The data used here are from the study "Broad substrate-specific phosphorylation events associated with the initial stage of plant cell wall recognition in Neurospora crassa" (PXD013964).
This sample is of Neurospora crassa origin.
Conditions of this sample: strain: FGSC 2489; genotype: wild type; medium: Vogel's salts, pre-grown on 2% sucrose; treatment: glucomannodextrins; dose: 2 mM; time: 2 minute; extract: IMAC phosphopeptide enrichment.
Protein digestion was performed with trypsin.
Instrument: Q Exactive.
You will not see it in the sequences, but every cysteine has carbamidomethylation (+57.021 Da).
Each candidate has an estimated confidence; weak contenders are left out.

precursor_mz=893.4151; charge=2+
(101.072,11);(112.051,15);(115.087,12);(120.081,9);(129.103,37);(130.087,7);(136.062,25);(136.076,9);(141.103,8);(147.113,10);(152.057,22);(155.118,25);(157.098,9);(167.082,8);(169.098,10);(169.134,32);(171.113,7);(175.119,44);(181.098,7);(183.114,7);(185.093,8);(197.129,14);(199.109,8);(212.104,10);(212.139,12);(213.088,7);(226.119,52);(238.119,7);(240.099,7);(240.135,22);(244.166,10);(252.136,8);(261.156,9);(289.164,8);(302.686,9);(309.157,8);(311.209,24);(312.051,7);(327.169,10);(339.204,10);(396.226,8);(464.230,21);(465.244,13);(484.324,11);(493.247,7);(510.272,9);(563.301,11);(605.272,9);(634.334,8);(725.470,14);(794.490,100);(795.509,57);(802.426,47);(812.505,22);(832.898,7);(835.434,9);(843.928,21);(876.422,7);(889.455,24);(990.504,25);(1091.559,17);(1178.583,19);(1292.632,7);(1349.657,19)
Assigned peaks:
175.119 → y1+
464.230 → y4+
563.301 → y5+
634.334 → y6+
802.426 → y8+
889.455 → y9+
990.504 → y10+
1091.559 → y11+
1178.583 → y12+
1292.632 → y13+
1349.657 → y14+
157.098 → b2+
226.119 → b3-H3PO4+
339.204 → b4-H3PO4+
396.226 → b5-H3PO4+
510.272 → b6-H3PO4+
129.103 → a2+
240.135 → PAA internal
327.169 → SPAA internal
Peptide: VGS(+79.97)IGNSTTSPAAVSAMR
Posterior probability: 0.99
Theoretical neutral mass: 1784.8128 Da; Mass error: +1.6 ppm; Matched intensity: 38%; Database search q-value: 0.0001; Source protein: protein-tyrosine-phosphatase (NCU03246, Q7SCM5); Protein positions: 632-649; Observed mass: 1784.816 Da